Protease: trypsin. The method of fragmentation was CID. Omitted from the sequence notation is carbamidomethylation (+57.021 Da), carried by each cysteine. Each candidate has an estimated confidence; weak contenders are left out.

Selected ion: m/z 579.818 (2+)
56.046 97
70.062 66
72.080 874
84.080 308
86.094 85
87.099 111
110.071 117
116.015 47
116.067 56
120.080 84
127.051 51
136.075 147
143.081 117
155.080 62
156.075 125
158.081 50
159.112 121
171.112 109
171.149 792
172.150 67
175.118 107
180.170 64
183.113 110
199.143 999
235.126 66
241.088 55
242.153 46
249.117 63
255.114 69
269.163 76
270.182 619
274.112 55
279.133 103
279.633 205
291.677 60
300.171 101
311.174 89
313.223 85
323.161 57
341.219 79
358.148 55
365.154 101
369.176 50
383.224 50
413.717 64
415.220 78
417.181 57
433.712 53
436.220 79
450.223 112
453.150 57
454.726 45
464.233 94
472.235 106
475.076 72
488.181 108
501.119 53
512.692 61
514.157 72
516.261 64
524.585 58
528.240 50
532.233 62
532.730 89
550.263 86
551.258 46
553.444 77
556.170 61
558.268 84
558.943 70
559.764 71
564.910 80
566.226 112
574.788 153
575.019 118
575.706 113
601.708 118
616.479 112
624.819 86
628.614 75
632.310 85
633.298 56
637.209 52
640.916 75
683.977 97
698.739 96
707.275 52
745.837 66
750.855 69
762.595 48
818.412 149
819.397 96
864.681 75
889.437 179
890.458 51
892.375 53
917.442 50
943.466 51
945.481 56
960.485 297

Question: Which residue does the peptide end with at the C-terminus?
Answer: H, that is, histidine.

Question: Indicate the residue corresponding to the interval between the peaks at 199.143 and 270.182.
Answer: Measured gap 71.039 versus residue mass 71.037: a match to alanine (A).

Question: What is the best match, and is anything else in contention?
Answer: VVAASVDTFLH, highly likely

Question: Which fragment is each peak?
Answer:
72.080: V immonium
86.094: L/I immonium
110.071: H immonium
120.080: F immonium
143.081: int AA
156.075: y1
171.112: int VA
171.149: a2
199.143: b2
242.153: int VAA
269.163: y2
270.182: b3
313.223: a4
341.219: b4
436.220: y8-H2O 2+
632.310: y5
818.412: y7
889.437: y8
890.458: b9
960.485: y9

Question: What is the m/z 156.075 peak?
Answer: At m/z 156.075: y1, corresponding to the last residue (H), charge 1+.

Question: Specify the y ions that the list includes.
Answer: y1, y2, y5, y7, y8 and y9.

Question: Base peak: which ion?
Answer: Ion b2 is the peak at m/z 199.143: the first 2 residues (VV), charge 1+.

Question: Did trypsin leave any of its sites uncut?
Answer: No.